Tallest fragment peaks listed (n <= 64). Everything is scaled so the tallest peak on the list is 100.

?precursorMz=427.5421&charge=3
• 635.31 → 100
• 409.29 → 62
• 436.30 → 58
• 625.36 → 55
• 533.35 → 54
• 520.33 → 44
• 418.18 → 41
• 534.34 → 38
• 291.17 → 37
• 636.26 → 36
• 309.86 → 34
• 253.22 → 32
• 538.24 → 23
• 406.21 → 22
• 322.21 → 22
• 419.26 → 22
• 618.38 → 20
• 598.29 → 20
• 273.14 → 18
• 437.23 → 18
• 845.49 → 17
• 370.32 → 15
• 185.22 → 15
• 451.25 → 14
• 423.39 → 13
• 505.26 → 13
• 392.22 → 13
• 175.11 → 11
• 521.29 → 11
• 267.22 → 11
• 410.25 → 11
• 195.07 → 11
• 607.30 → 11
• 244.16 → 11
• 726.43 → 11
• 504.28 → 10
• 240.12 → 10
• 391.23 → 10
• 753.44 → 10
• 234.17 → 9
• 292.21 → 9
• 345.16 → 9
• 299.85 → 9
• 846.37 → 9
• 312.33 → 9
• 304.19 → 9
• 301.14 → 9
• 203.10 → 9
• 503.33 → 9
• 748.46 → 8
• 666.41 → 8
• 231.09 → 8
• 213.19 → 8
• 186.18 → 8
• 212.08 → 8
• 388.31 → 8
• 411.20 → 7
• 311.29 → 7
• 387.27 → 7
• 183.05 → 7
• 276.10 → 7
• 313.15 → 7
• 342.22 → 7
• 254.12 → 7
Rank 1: SGKYPIDNDGSK
ID confidence: near certain, 99%
Modifications: none | Mass error: +0.0 ppm | Matched intensity: 40% | Cleavages seen: 7 of 11 | Observed mass: 1279.604 Da | Order taken from the database: S1-Y4, S11-K12
Interpreted peaks: 635.31 [y6], 436.30 [b4], 533.35 [b5], 520.33 [y5], 291.17 [y3], 636.26 [y6 13C], 406.21 [y4], 273.14 [b3 or y3-H2O], 437.23 [b4 13C], 845.49 [y8], 423.39 [y8 2+], 521.29 [y5 13C], 267.22 [b5 2+], 234.17 [y2], 846.37 [y8 13C], 748.46 [y7], 388.31 [y4-H2O]

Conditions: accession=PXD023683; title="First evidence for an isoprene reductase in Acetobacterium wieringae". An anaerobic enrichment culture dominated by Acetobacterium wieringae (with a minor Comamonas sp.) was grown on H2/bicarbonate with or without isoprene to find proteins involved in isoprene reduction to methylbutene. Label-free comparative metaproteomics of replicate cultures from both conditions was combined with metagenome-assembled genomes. Recorded for this sample: organism: enrichment culture (Acetobacterium wieringae and Comamonas sp.); material: cells; medium: H2/bicarbonate minimal medium; treatment: isoprene; time: 10 days. Protein digestion was performed with trypsin. Spectra from Orbitrap Fusion Lumos, fragmentation method HCD. Fragment tolerance: 0.5 m/z.